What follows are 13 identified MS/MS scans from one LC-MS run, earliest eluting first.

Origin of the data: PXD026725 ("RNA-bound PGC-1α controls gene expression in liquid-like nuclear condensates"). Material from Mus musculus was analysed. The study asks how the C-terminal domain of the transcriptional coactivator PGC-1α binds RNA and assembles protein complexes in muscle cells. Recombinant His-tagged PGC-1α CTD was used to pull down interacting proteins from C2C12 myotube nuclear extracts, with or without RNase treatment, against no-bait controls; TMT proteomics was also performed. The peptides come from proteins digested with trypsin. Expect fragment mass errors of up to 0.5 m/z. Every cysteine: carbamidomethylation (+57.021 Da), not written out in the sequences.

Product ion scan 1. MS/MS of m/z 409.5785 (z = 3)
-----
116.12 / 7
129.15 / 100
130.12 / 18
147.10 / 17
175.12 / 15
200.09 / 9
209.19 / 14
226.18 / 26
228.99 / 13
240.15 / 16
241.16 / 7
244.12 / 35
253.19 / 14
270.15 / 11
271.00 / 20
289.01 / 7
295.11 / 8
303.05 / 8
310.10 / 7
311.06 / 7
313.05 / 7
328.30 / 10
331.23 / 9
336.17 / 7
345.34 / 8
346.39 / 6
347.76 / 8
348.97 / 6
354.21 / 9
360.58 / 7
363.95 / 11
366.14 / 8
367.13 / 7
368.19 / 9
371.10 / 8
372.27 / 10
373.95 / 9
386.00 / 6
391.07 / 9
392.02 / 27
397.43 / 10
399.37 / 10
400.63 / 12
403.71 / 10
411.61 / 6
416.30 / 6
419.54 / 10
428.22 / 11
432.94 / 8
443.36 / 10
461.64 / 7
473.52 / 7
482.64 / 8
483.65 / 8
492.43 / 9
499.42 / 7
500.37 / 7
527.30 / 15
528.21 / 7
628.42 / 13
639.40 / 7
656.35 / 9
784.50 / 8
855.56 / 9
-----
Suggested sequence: LREQEKAKPK [confident]
Elemental formula: C53H95N17O16; Monoisotopic mass: 1225.7143 Da; Intensity explained: 43%; Source protein: Translation initiation factor IF-3, mitochondrial (Mtif3, Q9CZD5); Protein's organism: Mus musculus; Precursor neutral mass: 1225.714 Da
Ions assigned:
| m/z | ion |
|---|---|
| 147.10 | y1 |
| 244.12 | y2 |
| 372.27 | y3 |
| 443.36 | y4 |
| 270.15 | b2 |
| 399.37 | b3 |
| 200.09 | b3(2+) |
| 527.30 | b4 |
| 656.35 | b5 |
| 784.50 | b6 |
| 855.56 | b7 |
| 428.22 | b7(2+) |
| 492.43 | b8(2+) |
| 129.15 | y1-H2O |
| 226.18 | y2-H2O |
| 354.21 | y3-H2O |
| 253.19 | b2-NH3 |
| 403.71 | parent-H2O(3+) |

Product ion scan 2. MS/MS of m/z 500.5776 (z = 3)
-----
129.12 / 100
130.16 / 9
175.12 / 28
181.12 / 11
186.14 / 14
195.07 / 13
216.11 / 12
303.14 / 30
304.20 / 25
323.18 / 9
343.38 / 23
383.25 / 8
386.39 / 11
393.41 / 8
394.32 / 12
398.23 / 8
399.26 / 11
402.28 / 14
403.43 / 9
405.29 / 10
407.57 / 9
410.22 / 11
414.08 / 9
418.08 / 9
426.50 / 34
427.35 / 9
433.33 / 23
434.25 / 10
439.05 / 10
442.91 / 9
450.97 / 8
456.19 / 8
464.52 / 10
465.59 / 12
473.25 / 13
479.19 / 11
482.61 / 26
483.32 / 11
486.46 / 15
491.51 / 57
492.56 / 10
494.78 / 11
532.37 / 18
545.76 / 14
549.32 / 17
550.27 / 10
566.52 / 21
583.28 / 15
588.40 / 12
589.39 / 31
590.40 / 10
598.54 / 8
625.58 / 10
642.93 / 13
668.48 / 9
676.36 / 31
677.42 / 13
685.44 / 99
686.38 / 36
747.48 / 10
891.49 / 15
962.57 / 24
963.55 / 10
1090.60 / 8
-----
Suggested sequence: SQGHKAGSASGVEER [confident]
Elemental formula: C59H98N22O24; Monoisotopic mass: 1498.7124 Da; Intensity explained: 28%; Source protein: ADP-ribosylation factor-like protein 6-interacting protein 4 (Arl6ip4, Q9JM93); Protein's organism: Mus musculus; Precursor neutral mass: 1498.711 Da
Ions assigned:
| m/z | ion |
|---|---|
| 175.12 | y1 |
| 304.20 | y2 |
| 433.33 | y3 |
| 532.37 | y4 |
| 589.39 | y5 |
| 676.36 | y6 |
| 747.48 | y7 |
| 418.08 | y8(2+) |
| 891.49 | y9 |
| 962.57 | y10 |
| 1090.60 | y11 |
| 545.76 | y11(2+) |
| 642.93 | y13(2+) |
| 216.11 | b2 |
| 410.22 | b4 |
| 494.78 | parent-H2O(3+) |
| 590.40 | y5 iso1 |
| 677.42 | y6 iso1 |
| 963.55 | y10 iso1 |

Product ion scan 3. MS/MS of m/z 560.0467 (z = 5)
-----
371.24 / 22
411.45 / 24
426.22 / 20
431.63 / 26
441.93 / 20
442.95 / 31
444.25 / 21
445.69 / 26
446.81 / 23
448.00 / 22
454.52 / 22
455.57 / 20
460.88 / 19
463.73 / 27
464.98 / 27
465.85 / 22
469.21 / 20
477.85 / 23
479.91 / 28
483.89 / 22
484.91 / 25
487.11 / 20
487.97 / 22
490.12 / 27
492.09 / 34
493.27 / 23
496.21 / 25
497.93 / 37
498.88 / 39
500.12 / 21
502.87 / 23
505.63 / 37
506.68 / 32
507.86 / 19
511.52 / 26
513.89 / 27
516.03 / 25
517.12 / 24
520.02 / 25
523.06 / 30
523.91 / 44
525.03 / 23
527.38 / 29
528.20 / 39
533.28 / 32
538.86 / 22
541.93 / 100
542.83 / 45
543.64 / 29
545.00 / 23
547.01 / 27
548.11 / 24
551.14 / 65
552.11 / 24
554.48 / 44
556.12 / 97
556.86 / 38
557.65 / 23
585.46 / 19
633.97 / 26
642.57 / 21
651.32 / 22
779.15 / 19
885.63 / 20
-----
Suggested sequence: DQSDRQDHQSSQSGEPESQEKEHK [probable]
Elemental formula: C109H170N38O49; Monoisotopic mass: 2795.1979 Da; Intensity explained: 1%; Source protein: Pre-mRNA-splicing factor 38B (Prpf38b, Q80SY5); Protein's organism: Mus musculus; Precursor neutral mass: 2795.197 Da
Ions assigned:
| m/z | ion |
|---|---|
| 885.63 | y7 |

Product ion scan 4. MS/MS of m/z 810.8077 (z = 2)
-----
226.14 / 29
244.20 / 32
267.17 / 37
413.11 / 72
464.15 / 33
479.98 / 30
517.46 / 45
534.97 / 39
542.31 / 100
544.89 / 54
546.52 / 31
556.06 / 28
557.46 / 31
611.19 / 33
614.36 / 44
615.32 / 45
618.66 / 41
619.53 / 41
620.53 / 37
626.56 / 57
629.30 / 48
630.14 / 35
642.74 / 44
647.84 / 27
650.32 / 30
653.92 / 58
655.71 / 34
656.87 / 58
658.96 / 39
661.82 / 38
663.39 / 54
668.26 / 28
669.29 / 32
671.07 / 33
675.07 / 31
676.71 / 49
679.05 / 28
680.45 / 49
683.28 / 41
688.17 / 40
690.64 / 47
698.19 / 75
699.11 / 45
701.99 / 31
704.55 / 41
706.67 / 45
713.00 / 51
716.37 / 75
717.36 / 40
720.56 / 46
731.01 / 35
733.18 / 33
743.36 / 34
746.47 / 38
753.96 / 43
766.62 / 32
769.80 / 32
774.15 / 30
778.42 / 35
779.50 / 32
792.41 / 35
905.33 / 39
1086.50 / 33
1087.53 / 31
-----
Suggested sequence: CDHESSPGTDEDKSG [confident]
Elemental formula: C61H93N19O31S; Monoisotopic mass: 1619.6006 Da; Intensity explained: 18%; Source protein: Peptidyl-prolyl cis-trans isomerase G (Ppig, A2AR02); Protein's organism: Mus musculus; Precursor neutral mass: 1619.601 Da
Ions assigned:
| m/z | ion |
|---|---|
| 650.32 | y6 |
| 905.33 | y9 |
| 731.01 | y14(2+) |
| 413.11 | b3 |
| 542.31 | b4 |
| 629.30 | b5 |
| 716.37 | b6 |
| 1086.50 | b10 |
| 717.36 | b6 iso1 |

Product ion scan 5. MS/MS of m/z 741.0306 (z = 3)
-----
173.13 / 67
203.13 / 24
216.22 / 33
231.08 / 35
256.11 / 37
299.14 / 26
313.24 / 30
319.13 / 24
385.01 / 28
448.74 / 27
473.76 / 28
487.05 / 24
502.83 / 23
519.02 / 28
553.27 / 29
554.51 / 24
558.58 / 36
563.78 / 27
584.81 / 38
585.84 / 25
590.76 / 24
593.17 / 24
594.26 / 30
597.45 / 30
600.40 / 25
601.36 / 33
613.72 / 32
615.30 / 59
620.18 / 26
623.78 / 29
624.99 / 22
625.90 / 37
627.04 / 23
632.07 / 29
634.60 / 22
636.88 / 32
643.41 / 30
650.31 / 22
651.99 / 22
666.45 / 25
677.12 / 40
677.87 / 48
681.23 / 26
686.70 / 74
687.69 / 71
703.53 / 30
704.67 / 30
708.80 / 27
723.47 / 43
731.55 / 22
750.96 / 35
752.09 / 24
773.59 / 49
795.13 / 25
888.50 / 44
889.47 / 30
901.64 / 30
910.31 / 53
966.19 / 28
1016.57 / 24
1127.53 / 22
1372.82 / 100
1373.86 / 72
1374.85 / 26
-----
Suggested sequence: TATECASKPGTTQDSAGPSKVK [confident]
Elemental formula: C90H153N27O36S; Monoisotopic mass: 2220.0692 Da; Intensity explained: 34%; Source protein: Replication termination factor 2 (Rtf2, Q99K95); Protein's organism: Mus musculus; Precursor neutral mass: 2220.070 Da
Ions assigned:
| m/z | ion |
|---|---|
| 558.58 | y5 |
| 615.30 | y6 |
| 686.70 | y7 |
| 773.59 | y8 |
| 888.50 | y9 |
| 1016.57 | y10 |
| 1372.82 | y14 |
| 750.96 | y15(2+) |
| 910.31 | y18(2+) |
| 650.31 | y19(3+) |
| 173.13 | b2 |
| 634.60 | b6 |
| 473.76 | b9(2+) |
| 597.45 | y6-H2O |
| 889.47 | y9 iso1 |
| 1373.86 | y14 iso1 |

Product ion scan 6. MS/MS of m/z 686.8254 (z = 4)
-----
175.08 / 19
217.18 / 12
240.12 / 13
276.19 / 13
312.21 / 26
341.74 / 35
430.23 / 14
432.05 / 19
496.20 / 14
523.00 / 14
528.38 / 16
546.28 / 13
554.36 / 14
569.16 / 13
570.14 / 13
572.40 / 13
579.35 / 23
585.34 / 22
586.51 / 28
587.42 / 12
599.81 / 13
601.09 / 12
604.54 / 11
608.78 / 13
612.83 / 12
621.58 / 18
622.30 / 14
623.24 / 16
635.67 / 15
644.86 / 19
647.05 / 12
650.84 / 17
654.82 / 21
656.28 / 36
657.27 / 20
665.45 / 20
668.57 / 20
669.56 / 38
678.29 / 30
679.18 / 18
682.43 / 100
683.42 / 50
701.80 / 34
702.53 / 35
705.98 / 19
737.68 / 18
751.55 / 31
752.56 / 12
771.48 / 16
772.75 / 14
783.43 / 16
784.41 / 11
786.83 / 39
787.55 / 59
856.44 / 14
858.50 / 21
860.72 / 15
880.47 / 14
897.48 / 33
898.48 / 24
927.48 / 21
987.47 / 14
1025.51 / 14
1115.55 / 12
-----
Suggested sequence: LSEKPARGGDSGSCVAFQNTPGSEHR [confident]
Elemental formula: C112H178N38O41S; Monoisotopic mass: 2743.2732 Da; Intensity explained: 37%; Source protein: Lamina-associated polypeptide 2, isoforms alpha/zeta (Tmpo, Q61033); Protein's organism: Mus musculus; Precursor neutral mass: 2743.272 Da
Ions assigned:
| m/z | ion |
|---|---|
| 175.08 | y1 |
| 312.21 | y2 |
| 528.38 | y4 |
| 585.34 | y5 |
| 682.43 | y6 |
| 341.74 | y6(2+) |
| 783.43 | y7 |
| 897.48 | y8 |
| 1025.51 | y9 |
| 701.80 | b14(2+) |
| 751.55 | b15(2+) |
| 786.83 | b16(2+) |
| 860.72 | b17(2+) |
| 880.47 | y8-NH3 |
| 622.30 | b13(2+) or y11(2+) |
| 683.42 | y6 iso1 |
| 898.48 | y8 iso1 |

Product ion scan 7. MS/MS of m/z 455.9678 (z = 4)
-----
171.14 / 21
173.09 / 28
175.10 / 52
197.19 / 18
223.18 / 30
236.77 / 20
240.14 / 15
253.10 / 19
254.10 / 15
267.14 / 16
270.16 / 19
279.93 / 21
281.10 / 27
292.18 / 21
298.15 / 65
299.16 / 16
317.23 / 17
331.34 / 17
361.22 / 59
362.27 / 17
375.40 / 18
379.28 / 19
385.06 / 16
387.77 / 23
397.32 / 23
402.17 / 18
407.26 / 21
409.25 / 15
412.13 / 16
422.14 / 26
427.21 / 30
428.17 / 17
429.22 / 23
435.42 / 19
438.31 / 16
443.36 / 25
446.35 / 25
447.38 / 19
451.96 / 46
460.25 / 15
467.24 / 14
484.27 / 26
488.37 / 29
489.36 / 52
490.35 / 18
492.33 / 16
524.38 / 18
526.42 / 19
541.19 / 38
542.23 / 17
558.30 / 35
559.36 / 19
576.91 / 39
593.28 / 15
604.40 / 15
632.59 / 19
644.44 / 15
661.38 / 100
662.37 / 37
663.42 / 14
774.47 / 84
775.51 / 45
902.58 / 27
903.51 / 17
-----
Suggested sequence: CHEGGQSYKIGDKWR [confident]
Elemental formula: C78H117N25O24S; Monoisotopic mass: 1819.8424 Da; Intensity explained: 52%; Source protein: Fibronectin (Fn1, P11276); Protein's organism: Mus musculus; Precursor neutral mass: 1819.842 Da
Ions assigned:
| m/z | ion |
|---|---|
| 175.10 | y1 |
| 361.22 | y2 |
| 489.36 | y3 |
| 604.40 | y4 |
| 661.38 | y5 |
| 331.34 | y5(2+) |
| 774.47 | y6 |
| 902.58 | y7 |
| 451.96 | y7(2+) |
| 576.91 | y9(2+) |
| 298.15 | b2 |
| 427.21 | b3 |
| 484.27 | b4 |
| 541.19 | b5 |
| 460.25 | b8(2+) |
| 270.16 | a2 |
| 387.77 | y6(2+) or b10(3+) |
| 524.38 | b9(2+) or y8-H2O(2+) |
| 362.27 | y2 iso1 |
| 490.35 | y3 iso1 |
| 542.23 | b5 iso1 |
| 662.37 | y5 iso1 |
| 775.51 | y6 iso1 |
| 903.51 | y7 iso1 |

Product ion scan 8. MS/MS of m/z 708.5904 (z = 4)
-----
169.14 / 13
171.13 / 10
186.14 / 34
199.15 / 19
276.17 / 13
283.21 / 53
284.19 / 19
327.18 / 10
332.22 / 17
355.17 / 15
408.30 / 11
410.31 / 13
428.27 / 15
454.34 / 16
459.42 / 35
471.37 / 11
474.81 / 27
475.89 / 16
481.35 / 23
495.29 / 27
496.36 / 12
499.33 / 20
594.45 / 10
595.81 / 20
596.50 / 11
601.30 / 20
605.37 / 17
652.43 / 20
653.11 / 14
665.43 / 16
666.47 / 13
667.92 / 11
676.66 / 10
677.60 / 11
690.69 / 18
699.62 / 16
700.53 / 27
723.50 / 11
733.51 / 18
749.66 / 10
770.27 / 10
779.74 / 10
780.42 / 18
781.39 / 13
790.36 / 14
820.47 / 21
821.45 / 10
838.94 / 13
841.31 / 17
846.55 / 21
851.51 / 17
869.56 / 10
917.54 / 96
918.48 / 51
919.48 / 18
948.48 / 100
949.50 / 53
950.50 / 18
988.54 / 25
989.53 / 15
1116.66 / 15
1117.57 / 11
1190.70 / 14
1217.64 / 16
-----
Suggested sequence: FYGKNSSYAHGGLDSNGKPADAVYGQK [probable]
Elemental formula: C125H183N35O41; Monoisotopic mass: 2830.3311 Da; Intensity explained: 29%; Source protein: Ras GTPase-activating protein-binding protein 1 (G3bp1, P97855); Protein's organism: Mus musculus; Precursor neutral mass: 2830.332 Da
Ions assigned:
| m/z | ion |
|---|---|
| 332.22 | y3 |
| 495.29 | y4 |
| 594.45 | y5 |
| 665.43 | y6 |
| 780.42 | y7 |
| 851.51 | y8 |
| 948.48 | y9 |
| 667.92 | y13(2+) |
| 838.94 | y17(2+) |
| 749.66 | b14(2+) |
| 1116.66 | y11-NH3 |
| 869.56 | b17-H2O(2+) |
| 283.21 | a2 |
| 949.50 | y9 iso1 |
| 1117.57 | y11-NH3 iso1 |

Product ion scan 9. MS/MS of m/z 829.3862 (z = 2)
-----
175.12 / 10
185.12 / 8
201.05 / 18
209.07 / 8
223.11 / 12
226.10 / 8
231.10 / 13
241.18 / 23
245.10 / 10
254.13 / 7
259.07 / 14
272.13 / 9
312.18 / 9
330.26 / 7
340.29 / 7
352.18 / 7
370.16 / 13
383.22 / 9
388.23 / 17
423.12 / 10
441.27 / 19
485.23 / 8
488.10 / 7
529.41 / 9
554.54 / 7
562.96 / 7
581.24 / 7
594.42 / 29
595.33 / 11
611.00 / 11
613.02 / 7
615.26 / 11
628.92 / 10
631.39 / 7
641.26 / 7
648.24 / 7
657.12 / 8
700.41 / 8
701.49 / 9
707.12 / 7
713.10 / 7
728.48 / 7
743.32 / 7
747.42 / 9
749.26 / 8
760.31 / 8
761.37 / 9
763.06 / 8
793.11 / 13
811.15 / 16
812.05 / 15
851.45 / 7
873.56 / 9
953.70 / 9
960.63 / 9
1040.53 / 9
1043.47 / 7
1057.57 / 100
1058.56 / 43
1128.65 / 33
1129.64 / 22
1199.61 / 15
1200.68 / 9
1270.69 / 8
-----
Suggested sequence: EEEAAAPSLENEGVGR [confident]
Elemental formula: C67H108N20O29; Monoisotopic mass: 1656.7591 Da; Intensity explained: 50%; Source protein: Ras-responsive element-binding protein 1 (Rreb1, Q3UH06); Protein's organism: Mus musculus; Precursor neutral mass: 1656.758 Da
Ions assigned:
| m/z | ion |
|---|---|
| 175.12 | y1 |
| 631.39 | y6 |
| 760.31 | y7 |
| 873.56 | y8 |
| 960.63 | y9 |
| 1057.57 | y10 |
| 529.41 | y10(2+) |
| 1128.65 | y11 |
| 1199.61 | y12 |
| 1270.69 | y13 |
| 700.41 | y14(2+) |
| 259.07 | b2 |
| 743.32 | y7-NH3 |
| 1040.53 | y10-NH3 |
| 241.18 | b2-H2O |
| 370.16 | b3-H2O |
| 441.27 | b4-H2O |
| 231.10 | a2 |
| 388.23 | y4 or b3 |
| 1058.56 | y10 iso1 |
| 1129.64 | y11 iso1 |
| 1200.68 | y12 iso1 |

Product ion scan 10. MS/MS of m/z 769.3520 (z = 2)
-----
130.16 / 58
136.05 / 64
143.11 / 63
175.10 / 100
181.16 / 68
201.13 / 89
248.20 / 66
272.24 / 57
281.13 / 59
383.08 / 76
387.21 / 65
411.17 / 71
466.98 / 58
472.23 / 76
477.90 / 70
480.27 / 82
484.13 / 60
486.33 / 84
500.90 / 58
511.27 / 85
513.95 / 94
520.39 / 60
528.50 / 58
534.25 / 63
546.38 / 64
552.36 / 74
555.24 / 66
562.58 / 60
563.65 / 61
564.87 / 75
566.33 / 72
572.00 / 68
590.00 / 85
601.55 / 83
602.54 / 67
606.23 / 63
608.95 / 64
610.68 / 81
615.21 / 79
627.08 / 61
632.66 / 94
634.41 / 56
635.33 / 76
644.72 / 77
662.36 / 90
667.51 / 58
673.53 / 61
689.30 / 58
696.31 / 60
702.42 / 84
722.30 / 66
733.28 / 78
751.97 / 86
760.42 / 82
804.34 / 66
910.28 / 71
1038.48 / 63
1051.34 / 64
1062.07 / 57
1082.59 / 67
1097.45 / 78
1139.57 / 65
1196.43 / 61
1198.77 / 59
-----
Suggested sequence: EASAKLESSSEDER [probable]
Elemental formula: C60H100N18O29; Monoisotopic mass: 1536.6904 Da; Intensity explained: 11%; Source protein: Acrosomal protein KIAA1210 (Kiaa1210, E9Q0C6); Protein's organism: Mus musculus; Precursor neutral mass: 1536.689 Da
Ions assigned:
| m/z | ion |
|---|---|
| 175.10 | y1 |
| 635.33 | y5 |
| 722.30 | y6 |
| 1051.34 | y9 |
| 201.13 | b2 |
| 760.42 | parent-H2O(2+) |

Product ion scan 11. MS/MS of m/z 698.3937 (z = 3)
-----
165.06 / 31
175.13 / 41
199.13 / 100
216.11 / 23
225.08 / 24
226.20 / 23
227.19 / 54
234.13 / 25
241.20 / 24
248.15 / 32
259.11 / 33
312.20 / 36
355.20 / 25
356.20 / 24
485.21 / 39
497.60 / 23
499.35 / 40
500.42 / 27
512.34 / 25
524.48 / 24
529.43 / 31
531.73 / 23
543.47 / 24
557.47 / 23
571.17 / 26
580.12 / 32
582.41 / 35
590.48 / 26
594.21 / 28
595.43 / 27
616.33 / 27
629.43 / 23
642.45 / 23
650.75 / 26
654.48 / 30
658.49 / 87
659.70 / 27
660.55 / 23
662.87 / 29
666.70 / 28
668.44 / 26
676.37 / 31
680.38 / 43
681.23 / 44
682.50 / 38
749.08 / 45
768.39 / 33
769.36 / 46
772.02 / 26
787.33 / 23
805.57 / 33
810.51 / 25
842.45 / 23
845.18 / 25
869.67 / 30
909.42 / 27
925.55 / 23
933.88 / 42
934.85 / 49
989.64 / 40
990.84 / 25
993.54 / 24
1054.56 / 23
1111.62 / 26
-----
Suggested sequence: LLEEIHAMKELKPDVVTK [probable]
Elemental formula: C94H161N23O28S; Monoisotopic mass: 2092.1602 Da; Intensity explained: 28%; Source protein: Serum response factor-binding protein 1 (Srfbp1, Q9CZ91); Protein's organism: Mus musculus; Precursor neutral mass: 2092.159 Da
Ions assigned:
| m/z | ion |
|---|---|
| 248.15 | y2 |
| 658.49 | y6 |
| 680.38 | y12(2+) |
| 499.35 | y13(3+) |
| 869.67 | y15(2+) |
| 580.12 | y15(3+) |
| 933.88 | y16(2+) |
| 227.19 | b2 |
| 485.21 | b4 |
| 654.48 | b11(2+) |
| 616.33 | b16(3+) |
| 524.48 | b9-H2O(2+) |
| 199.13 | a2 |

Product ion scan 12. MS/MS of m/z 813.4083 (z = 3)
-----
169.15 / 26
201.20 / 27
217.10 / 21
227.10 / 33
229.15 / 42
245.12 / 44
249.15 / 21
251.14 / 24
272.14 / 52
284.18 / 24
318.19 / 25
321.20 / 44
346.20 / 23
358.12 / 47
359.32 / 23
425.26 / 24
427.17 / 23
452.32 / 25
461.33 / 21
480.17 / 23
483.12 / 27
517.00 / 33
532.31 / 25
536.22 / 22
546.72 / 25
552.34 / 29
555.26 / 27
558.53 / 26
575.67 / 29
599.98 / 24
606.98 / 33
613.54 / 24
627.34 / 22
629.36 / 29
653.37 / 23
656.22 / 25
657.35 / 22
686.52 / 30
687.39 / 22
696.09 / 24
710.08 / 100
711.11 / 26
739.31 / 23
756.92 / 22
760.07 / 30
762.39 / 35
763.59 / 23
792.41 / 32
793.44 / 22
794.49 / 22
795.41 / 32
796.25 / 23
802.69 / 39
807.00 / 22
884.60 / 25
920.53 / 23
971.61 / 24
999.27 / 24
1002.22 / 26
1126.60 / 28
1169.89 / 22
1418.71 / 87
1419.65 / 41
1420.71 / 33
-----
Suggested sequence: IDELSLYSVPEGQSKYVEEPR [confident]
Elemental formula: C108H168N26O38; Monoisotopic mass: 2437.2013 Da; Intensity explained: 31%; Source protein: MICOS complex subunit Mic26 (Apoo, Q9DCZ4); Protein's organism: Mus musculus; Precursor neutral mass: 2437.203 Da
Ions assigned:
| m/z | ion |
|---|---|
| 272.14 | y2 |
| 629.36 | y5 |
| 792.41 | y6 |
| 920.53 | y7 |
| 1418.71 | y12 |
| 710.08 | y12(2+) |
| 802.69 | y14(2+) |
| 884.60 | y15(2+) |
| 229.15 | b2 |
| 358.12 | b3 |
| 760.07 | b14(2+) |
| 653.37 | b6-H2O |
| 201.20 | a2 or y3(2+) |
| 1419.65 | y12 iso1 |

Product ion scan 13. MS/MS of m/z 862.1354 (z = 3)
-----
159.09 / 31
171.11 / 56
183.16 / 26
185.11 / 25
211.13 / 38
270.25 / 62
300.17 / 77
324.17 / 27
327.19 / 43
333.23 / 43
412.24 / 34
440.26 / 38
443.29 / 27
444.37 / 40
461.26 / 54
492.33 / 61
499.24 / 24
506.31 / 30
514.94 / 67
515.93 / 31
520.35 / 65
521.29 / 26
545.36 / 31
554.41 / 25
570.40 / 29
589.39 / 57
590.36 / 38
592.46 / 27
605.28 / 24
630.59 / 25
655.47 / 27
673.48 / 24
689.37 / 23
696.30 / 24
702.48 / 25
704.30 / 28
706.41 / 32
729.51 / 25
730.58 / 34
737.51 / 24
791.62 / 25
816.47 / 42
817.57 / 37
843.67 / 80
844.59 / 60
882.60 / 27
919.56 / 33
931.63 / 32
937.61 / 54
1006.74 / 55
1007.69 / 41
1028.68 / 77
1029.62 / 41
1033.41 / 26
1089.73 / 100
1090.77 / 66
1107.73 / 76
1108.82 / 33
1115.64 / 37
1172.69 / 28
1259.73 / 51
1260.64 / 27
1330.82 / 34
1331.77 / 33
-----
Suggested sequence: AVVLHPLLYTFASGSPDNIKQWK [confident]
Elemental formula: C122H186N30O32; Monoisotopic mass: 2583.3849 Da; Intensity explained: 59%; Source protein: Pleiotropic regulator 1 (Plrg1, Q922V4); Protein's organism: Mus musculus; Precursor neutral mass: 2583.384 Da
Ions assigned:
| m/z | ion |
|---|---|
| 333.23 | y2 |
| 461.26 | y3 |
| 589.39 | y4 |
| 702.48 | y5 |
| 816.47 | y6 |
| 931.63 | y7 |
| 1028.68 | y8 |
| 514.94 | y8(2+) |
| 1115.64 | y9 |
| 1172.69 | y10 |
| 1259.73 | y11 |
| 630.59 | y11(2+) |
| 1330.82 | y12 |
| 1033.41 | y18(2+) |
| 689.37 | y18(3+) |
| 171.11 | b2 |
| 270.25 | b3 |
| 520.35 | b5 |
| 730.58 | b7 |
| 843.67 | b8 |
| 1006.74 | b9 |
| 1107.73 | b10 |
| 554.41 | b10(2+) |
| 443.29 | y3-H2O |
| 1089.73 | b10-H2O |
| 159.09 | immonium W |
| 521.29 | b5 iso1 |
| 1007.69 | b9 iso1 |
| 1029.62 | y8 iso1 |
| 1090.77 | b10-H2O iso1 |
| 1108.82 | b10 iso1 |
| 1260.64 | y11 iso1 |
| 1331.77 | y12 iso1 |